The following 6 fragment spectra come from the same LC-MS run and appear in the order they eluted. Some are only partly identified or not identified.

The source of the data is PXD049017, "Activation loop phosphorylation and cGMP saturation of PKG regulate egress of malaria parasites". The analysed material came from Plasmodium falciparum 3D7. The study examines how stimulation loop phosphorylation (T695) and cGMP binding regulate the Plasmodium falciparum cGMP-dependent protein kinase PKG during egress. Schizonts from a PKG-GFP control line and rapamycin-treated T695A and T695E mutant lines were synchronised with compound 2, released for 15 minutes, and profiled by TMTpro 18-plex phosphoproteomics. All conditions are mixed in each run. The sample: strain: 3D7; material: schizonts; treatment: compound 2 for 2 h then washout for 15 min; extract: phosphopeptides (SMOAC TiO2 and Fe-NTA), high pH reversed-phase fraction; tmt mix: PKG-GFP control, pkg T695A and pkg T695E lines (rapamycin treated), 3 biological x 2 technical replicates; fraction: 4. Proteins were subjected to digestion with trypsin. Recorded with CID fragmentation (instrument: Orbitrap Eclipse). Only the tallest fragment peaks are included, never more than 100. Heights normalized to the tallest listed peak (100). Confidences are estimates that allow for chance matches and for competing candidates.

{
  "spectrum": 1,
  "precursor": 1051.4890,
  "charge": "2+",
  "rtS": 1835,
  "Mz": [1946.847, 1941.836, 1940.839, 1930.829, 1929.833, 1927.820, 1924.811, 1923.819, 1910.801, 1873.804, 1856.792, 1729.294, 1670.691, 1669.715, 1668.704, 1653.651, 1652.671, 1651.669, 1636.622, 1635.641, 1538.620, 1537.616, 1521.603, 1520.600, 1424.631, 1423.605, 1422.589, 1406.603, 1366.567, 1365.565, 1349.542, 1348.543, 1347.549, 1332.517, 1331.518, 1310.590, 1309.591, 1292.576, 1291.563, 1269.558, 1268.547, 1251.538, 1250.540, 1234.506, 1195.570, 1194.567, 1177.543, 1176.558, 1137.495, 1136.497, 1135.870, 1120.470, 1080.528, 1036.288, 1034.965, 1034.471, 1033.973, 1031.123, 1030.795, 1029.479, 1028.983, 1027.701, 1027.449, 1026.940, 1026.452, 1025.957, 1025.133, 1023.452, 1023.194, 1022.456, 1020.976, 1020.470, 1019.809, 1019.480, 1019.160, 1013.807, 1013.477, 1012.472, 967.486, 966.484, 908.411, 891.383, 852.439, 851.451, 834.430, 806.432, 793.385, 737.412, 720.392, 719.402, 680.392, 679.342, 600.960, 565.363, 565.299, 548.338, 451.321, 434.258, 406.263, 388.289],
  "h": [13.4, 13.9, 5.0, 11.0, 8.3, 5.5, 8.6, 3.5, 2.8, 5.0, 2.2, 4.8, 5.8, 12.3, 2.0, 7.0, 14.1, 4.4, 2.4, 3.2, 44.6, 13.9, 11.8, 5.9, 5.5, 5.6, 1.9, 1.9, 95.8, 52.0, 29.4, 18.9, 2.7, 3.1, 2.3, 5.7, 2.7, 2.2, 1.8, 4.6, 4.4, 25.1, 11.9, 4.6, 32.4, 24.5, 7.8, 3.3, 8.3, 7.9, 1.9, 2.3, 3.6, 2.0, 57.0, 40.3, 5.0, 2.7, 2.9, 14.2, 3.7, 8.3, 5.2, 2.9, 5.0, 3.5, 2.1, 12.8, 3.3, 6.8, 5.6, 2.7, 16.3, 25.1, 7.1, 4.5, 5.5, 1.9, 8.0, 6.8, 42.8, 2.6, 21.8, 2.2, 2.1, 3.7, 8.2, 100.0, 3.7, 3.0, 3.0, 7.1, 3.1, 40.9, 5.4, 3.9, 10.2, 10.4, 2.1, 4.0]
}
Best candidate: [TMTpro]-EMNNDNNNN[Deamidated]GDNK[TMTpro] (near certain, 99%)
Chemical formula: C70[13C]14H134N22[15N]4O34S
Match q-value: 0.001
Fragment ions:
mz,ion
406.263,a1
434.258,b1
451.321,y1
548.338,y2-NH3
565.299,b2
565.363,y2
679.342,b3
680.392,y3
719.402,y4-H2O
720.392,y4-NH3
737.412,y4
793.385,b4
834.430,y5-H2O
852.439,y5
891.383,b5-NH3
908.411,b5
966.484,y6
967.486,y6 M+1
1022.456,b6
1080.528,y7
1136.497,b7
1137.495,b7 M+1
1176.558,y8-H2O
1177.543,y8-NH3
1194.567,y8
1195.570,y8 M+1
1250.540,b8
1292.576,y9-NH3
1309.591,y9
1347.549,b9-H2O
1348.543,b9-NH3
1349.542,b9-NH3 M+1
1365.565,b9
1406.603,y10-NH3
1422.589,b10
1520.600,b11-NH3
1537.616,b11
1651.669,b12

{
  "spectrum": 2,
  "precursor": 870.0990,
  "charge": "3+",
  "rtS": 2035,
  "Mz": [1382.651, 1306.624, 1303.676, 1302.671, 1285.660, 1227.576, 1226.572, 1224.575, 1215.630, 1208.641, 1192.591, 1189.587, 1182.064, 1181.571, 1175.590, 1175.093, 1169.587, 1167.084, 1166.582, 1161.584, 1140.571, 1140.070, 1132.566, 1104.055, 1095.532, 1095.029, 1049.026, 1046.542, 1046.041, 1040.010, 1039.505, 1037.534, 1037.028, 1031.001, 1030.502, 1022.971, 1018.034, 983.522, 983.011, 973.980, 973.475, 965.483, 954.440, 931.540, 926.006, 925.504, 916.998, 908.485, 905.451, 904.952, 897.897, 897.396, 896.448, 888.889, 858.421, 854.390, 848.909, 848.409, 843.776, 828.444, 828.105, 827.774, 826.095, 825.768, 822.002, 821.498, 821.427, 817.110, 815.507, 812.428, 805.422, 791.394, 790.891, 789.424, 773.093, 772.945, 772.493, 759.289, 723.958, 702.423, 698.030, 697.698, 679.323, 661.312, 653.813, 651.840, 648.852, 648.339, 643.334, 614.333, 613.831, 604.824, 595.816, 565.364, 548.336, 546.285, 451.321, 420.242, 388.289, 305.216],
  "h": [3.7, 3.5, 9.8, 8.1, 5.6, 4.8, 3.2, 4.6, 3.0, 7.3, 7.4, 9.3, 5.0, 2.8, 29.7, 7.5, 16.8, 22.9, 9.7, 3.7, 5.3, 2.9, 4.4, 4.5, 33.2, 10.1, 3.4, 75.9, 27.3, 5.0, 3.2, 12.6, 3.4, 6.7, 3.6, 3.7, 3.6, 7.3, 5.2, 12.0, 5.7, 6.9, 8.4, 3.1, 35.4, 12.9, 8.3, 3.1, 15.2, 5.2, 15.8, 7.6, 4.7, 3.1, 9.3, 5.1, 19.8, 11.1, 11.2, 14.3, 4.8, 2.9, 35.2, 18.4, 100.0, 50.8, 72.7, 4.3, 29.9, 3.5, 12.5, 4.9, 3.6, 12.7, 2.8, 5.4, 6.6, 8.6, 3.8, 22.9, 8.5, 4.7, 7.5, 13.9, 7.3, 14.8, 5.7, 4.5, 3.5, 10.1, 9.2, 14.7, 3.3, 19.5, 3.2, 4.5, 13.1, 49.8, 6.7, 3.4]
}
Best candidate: [TMTpro]-N[Deamidated]GS[Phospho]DK[TMTpro]DSGNNDIHNK[TMTpro] (very likely, 90%)
Chemical formula: C86[13C]21H174N25[15N]6O41P
Fragment ions:
mz,ion
305.216,intact tag
420.242,b1
451.321,y1
546.285,b3-H3PO4
548.336,y2-NH3
565.364,y2
604.824,b6-H3PO4++
643.334,y9-NH3++
648.339,b7-H3PO4++
651.840,y9++
653.813,b6++
661.312,b4-H3PO4
702.423,y3
759.289,b4
790.891,b10-H3PO4++
791.394,b10-H3PO4++ M+1
815.507,y4
848.409,b11-H3PO4++
848.909,b11-H3PO4++ M+1
888.889,b11-NH3++
897.396,b11++
897.897,b11++ M+1
904.952,b12-H3PO4++
916.998,y11-NH3++
925.504,y11++
973.475,b13-H3PO4++
973.980,b13-H3PO4++ M+1
983.011,y12++
1030.502,b14-H3PO4++
1031.001,b14-H3PO4++ M+1
1046.041,y14-H3PO4++
1095.029,y14++
1208.641,b6-H3PO4
1302.671,y9
1303.676,y9 M+1
1306.624,b6

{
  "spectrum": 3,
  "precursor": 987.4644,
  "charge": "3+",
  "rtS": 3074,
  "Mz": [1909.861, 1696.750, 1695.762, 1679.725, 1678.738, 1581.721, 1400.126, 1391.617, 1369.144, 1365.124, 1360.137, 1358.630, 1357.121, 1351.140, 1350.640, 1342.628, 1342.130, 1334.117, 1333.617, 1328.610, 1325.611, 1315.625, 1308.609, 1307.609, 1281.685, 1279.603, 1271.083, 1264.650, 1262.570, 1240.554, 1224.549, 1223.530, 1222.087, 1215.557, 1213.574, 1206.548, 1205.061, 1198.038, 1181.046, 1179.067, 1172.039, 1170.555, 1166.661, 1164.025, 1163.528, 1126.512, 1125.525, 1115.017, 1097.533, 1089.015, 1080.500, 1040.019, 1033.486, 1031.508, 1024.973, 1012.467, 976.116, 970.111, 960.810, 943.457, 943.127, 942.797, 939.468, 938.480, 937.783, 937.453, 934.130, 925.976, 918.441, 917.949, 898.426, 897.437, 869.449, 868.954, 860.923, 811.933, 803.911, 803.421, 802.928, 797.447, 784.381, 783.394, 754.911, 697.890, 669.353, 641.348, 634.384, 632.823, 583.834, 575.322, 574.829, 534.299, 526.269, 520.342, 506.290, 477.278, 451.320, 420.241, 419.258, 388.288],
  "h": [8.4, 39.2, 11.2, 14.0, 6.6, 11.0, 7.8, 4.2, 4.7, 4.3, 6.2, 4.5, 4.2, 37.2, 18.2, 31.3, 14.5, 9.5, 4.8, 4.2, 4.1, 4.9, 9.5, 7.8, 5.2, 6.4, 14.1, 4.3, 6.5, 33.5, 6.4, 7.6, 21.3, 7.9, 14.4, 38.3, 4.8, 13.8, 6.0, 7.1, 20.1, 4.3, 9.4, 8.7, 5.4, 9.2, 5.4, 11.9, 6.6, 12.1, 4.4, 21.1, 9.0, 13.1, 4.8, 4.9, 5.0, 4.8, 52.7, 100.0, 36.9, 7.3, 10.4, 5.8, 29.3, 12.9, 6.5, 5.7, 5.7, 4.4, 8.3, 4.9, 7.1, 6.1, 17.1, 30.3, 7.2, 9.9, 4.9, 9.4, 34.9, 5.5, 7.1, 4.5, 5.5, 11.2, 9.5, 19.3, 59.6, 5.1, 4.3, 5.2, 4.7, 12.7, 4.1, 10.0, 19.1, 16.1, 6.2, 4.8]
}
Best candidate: [TMTpro]-NSYNNNNNNNIDVNRYNS[Phospho]K[TMTpro] as its M+1 isotope (very likely, 90%)
Chemical formula: C107[13C]14H190N35[15N]4O45P
Fragment ions:
mz,ion
419.258,b1
451.320,y1
477.278,y5-H3PO4++
506.290,b2
520.342,y2-H3PO4
526.269,y5++
534.299,y6-H3PO4++
583.834,y7-H3PO4++
632.823,y7++
634.384,y3-H3PO4
641.348,a3
669.353,b3
697.890,y9-H3PO4++
754.911,y10-H3PO4++
783.394,b4
797.447,y4-H3PO4
803.911,y10++
811.933,y11-H3PO4++
860.923,y11++
868.954,y12-H3PO4++
869.449,a5
897.437,b5
917.949,y12++
925.976,y13-H3PO4++
1040.019,y15-H3PO4++
1080.500,y15-NH3++
1089.015,y15++
1097.533,a7
1125.525,b7
1166.661,y7-H3PO4
1222.087,y18-H3PO4++
1262.570,y18-NH3++
1264.650,y7
1271.083,y18++
1281.685,y8-H3PO4
1678.738,b12-NH3
1695.762,b12

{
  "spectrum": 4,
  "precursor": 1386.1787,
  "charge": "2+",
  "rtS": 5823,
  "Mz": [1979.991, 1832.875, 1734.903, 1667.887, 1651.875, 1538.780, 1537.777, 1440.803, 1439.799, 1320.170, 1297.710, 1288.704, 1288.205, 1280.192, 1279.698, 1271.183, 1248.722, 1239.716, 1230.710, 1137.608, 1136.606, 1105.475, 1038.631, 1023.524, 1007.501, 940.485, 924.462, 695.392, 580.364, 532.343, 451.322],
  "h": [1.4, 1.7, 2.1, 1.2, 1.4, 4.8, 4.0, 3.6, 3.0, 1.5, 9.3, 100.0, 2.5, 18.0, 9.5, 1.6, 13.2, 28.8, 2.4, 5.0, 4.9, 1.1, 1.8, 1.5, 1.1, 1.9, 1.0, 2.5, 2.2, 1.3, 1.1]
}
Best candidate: [TMTpro]-NIS[Phospho]QIT[Phospho]IK[TMTpro]T[Phospho]NDDEK[TMTpro] (very likely, 85%)
Chemical formula: C91[13C]21H193N22[15N]6O45P3
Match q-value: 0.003
Fragment ions:
mz,ion
451.322,y1
532.343,b2
580.364,y2
695.392,y3
924.462,y5
940.485,b5
1007.501,y6-H3PO4
1023.524,b6-H3PO4
1105.475,y6
1136.606,b7-H3PO4
1137.608,b7-H3PO4 M+1
1439.799,y7-H3PO4
1440.803,y7-H3PO4 M+1
1537.777,y7
1538.780,y7 M+1

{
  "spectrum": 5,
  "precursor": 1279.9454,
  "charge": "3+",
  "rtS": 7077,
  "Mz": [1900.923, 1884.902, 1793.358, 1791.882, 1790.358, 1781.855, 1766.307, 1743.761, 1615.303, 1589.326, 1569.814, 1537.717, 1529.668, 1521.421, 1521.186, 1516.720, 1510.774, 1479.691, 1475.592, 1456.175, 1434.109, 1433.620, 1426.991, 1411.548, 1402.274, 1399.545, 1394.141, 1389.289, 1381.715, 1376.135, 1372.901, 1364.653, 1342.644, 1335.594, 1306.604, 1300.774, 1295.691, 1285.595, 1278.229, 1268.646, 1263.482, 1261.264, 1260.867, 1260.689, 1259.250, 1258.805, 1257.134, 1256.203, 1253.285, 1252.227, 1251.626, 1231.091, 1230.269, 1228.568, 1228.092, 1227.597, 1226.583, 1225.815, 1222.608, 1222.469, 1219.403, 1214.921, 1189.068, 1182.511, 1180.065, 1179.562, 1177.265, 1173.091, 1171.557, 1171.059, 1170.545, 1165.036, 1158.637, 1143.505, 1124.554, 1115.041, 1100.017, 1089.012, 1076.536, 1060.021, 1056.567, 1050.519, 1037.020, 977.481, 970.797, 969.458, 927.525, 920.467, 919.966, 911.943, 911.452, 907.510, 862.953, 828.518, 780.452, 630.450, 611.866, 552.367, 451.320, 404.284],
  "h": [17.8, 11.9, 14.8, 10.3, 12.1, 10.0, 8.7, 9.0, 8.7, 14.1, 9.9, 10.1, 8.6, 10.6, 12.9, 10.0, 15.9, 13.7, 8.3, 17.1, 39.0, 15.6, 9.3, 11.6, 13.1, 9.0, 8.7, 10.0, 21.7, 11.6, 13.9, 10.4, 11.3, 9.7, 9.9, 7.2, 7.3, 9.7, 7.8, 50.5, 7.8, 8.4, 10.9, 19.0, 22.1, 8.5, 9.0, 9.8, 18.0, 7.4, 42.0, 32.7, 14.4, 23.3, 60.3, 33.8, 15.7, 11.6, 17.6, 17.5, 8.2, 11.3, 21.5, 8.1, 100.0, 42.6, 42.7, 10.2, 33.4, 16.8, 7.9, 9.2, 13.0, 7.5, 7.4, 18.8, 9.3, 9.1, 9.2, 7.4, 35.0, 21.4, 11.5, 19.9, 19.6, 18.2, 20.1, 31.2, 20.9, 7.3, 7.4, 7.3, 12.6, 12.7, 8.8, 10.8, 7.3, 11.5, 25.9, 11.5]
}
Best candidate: [TMTpro]-VILS[Phospho]ESNEHSNNLDNFEEIPDEFNNTK[TMTpro] as its M+1 isotope (likely, 70%) or [TMTpro]-VILS[Phospho]ESNEHSN[Deamidated]NLDNFEEIPDEFNNTK[TMTpro] (long shot, 10%) or [TMTpro]-VILSES[Phospho]NEHSNNLDNFEEIPDEFNNTK[TMTpro] as its M+1 isotope (long shot, 10%)
Fragment ions (top candidate):
mz,ion
404.284,b1
451.320,y1
552.367,y2
630.450,b3
780.452,y4
828.518,b5-H3PO4
911.452,b13++
919.966,b14-H3PO4++
920.467,b14-H3PO4++ M+1
927.525,y5
1050.519,b16-H3PO4++
1056.567,y6
1115.041,b17-H3PO4++
1158.637,b8-H3PO4
1170.545,y17-NH3++
1179.562,b18-H3PO4++
1180.065,b18-H3PO4++ M+1
1228.568,b18++
1251.626,y8-NH3
1268.646,y8
1295.691,b9-H3PO4
1381.715,y9
1456.175,y22++
1510.774,y10
1900.923,y13

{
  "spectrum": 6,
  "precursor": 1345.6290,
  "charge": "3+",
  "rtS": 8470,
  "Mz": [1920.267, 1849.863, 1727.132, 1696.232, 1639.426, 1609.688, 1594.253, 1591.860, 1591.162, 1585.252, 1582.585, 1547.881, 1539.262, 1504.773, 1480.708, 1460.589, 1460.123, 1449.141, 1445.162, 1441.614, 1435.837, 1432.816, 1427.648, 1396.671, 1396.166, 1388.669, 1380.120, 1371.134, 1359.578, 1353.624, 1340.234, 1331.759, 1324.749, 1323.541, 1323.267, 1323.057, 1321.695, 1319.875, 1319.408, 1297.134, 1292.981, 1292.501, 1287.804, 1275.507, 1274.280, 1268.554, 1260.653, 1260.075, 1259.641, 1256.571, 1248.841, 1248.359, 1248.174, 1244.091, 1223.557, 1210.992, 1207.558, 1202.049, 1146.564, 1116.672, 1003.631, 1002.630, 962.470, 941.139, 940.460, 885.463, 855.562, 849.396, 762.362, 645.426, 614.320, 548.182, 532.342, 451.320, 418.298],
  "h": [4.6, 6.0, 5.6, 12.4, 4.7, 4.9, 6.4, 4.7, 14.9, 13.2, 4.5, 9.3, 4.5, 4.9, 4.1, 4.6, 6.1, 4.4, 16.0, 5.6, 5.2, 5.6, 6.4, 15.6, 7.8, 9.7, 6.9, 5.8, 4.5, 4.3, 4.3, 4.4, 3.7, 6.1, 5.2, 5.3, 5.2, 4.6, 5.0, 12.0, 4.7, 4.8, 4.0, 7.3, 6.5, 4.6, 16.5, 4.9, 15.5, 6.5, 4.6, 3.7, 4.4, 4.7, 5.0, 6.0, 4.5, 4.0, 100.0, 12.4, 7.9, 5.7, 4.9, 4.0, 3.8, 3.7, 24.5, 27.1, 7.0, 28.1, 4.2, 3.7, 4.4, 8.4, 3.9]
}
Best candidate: [TMTpro]-INIPIFNSQTNTEEDTNNS[Phospho]EELPSLSSEEIER as its M+1 isotope (toss-up, 40%) or [TMTpro]-INIPIFNSQTNTEEDT[Phospho]NNSEELPSLSSEEIER as its M+1 isotope (long shot, 20%) or [TMTpro]-INIPIFNSQTNT[Phospho]EEDTNNSEELPSLSSEEIER as its M+1 isotope (long shot, 20%)
The fragments leave the site open.
Fragment ions (top candidate):
mz,ion
418.298,b1
532.342,b2
645.426,b3
762.362,y6
849.396,y7
855.562,b5
962.470,y8
1002.630,b6
1003.631,b6 M+1
1116.672,b7
1146.564,y10
1259.641,y11
1260.653,y11 M+1
1331.759,b9
1432.816,b10